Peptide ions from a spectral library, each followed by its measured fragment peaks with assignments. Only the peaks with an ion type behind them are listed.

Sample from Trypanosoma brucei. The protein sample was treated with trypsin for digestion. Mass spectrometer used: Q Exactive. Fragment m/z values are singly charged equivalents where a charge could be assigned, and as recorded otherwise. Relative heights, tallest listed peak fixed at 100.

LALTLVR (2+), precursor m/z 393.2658
<pre>
157.134;51 [a2+]
158.093;2 [y1-NH3+]
175.119;18 [y1+]
185.129;33 [b2+]
185.164;2 [internal LV-CO]
187.144;5 [internal LT-CO]
197.129;2 [internal LT-H2O]
213.160;1 [internal LV]
215.139;8 [internal LT]
257.161;7 [y2-NH3+]
274.187;4 [y2+]
286.175;2 [internal ALT]
292.199;1 [y5-H2O++]
298.214;1 [b3+]
310.212;4 [internal LTL-H2O]
327.719;1 [y6-H2O++]
328.223;1 [internal LTL]
370.246;4 [y3-NH3+]
381.249;1 [b4-H2O+]
387.271;20 [y3+]
470.309;1 [y4-H2O+]
471.291;4 [y4-NH3+]
488.319;54 [y4+]
583.392;4 [y5-H2O+]
584.383;3 [y5-NH3+]
601.404;100 [y5+]
654.427;5 [y6-H2O+]
672.441;60 [y6+]
</pre>
Confidence: 99%

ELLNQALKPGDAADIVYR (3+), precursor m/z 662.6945
<pre>
101.072;9 [Q immonium]
102.056;12 [a1+]
136.076;67 [Y immonium]
175.119;30 [y1+]
215.140;34 [a2+]
243.134;18 [b2+]
314.148;9 [internal NQA]
427.231;8 [internal LNQA]
437.253;8 [y3+]
550.337;15 [y4+]
665.368;12 [y5+]
736.402;8 [y6+]
807.434;20 [y7+]
815.928;8 [y15++]
872.485;16 [y16++]
979.493;8 [y9+]
1076.539;100 [y10+]
1204.636;19 [y11+]
</pre>
Confidence: 99%

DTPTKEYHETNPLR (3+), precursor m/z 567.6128
<pre>
102.055;5 [E immonium]
110.072;13 [H immonium]
136.076;8 [Y immonium]
175.119;28 [y1+]
189.087;29 [a2+]
217.082;10 [b2+]
385.256;5 [y3+]
499.301;6 [y4+]
600.348;17 [y5+]
729.390;20 [y6+]
866.448;11 [y7+]
1029.515;22 [y8+]
1158.559;5 [y9+]
1286.650;16 [y10+]
1387.703;28 [y11+]
1466.741;16 [y12-H2O+]
1484.751;100 [y12+]
</pre>
Confidence: 99%

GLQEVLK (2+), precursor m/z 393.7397
<pre>
101.071;10 [Q immonium]
129.102;14 [y1-H2O+]
130.087;14 [y1-NH3+]
143.118;100 [a2+]
147.113;27 [y1+]
171.113;15 [b2+]
201.124;3 [internal EV-CO]
229.118;3 [internal EV]
230.113;2 [internal QE-CO]
240.098;4 [internal QE-H2O]
242.150;2 [internal LQ]
242.187;2 [y2-H2O+]
258.109;11 [internal QE]
260.197;18 [y2+]
299.172;2 [b3+]
339.166;7 [internal QEV-H2O]
357.177;14 [internal QEV]
359.266;9 [y3+]
470.260;2 [internal LQEV]
488.309;12 [y4+]
598.355;17 [y5-H2O+]
599.341;30 [y5-NH3+]
616.367;31 [y5+]
</pre>
Confidence: 99%

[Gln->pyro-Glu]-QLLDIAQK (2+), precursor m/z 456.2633
<pre>
101.072;12 [Q immonium]
129.103;36 [y1-H2O+]
130.087;30 [y1-NH3+]
147.113;49 [y1+]
157.134;3 [internal IA-CO]
185.129;5 [internal IA]
197.129;51 [a2+]
200.104;19 [internal AQ]
201.124;25 [internal LD-CO]
225.125;10 [b2+]
229.119;46 [internal LD]
257.162;15 [y2-H2O+]
258.145;31 [y2-NH3+]
275.172;21 [y2+]
300.155;8 [internal DIA]
310.213;9 [a3+]
329.184;5 [y3-NH3+]
338.208;17 [b3+]
342.203;2 [internal LLD]
344.205;2 [y6++]
346.209;78 [y3+]
425.240;3 [a4+]
453.236;30 [b4+]
459.294;57 [y4+]
556.315;4 [y5-H2O+]
557.299;9 [y5-NH3+]
574.320;100 [y5+]
687.404;20 [y6+]
</pre>
Confidence: 99%

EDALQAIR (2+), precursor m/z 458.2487
<pre>
101.072;11 [Q immonium]
102.055;16 [a1+]
157.134;20 [internal AL-CO]
158.092;11 [y1-NH3+]
175.119;62 [y1+]
185.129;10 [internal AL]
217.082;9 [a2+]
227.066;12 [b2-H2O+]
242.150;5 [internal LQ]
245.077;16 [b2+]
288.203;14 [y2+]
298.105;7 [b3-H2O+]
313.187;6 [internal ALQ]
316.115;8 [b3+]
359.240;61 [y3+]
469.289;8 [y4-H2O+]
470.273;28 [y4-NH3+]
487.300;100 [y4+]
600.385;37 [y5+]
671.423;31 [y6+]
786.446;9 [y7+]
</pre>
Confidence: 99%